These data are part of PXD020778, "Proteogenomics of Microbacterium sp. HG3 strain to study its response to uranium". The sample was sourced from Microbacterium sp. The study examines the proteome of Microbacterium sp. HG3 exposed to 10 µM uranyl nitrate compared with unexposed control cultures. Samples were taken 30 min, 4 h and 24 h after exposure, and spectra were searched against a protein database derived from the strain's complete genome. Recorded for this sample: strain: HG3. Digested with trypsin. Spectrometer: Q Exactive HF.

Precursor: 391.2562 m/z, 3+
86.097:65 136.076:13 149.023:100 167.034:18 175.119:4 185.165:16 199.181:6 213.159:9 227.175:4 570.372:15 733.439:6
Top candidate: IVLIYPLKGR
Reliability: 0.90
Other candidates: n/a
Mods: none; Formula: C57H98N14O12; Calculated mass: 1170.7489 Da; Mass error: -1.8 ppm; Share of listed intensity explained: 54%; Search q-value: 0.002; Order taken from the database: I1-V2, P6-G9
Ions assigned:
m/z 175.12: y1
m/z 570.37: y5
m/z 733.44: y6
m/z 213.16: b2
m/z 185.17: a2
m/z 199.18: int. LI-CO
m/z 227.18: int. LI
m/z 86.10: immonium L/I
m/z 136.08: immonium Y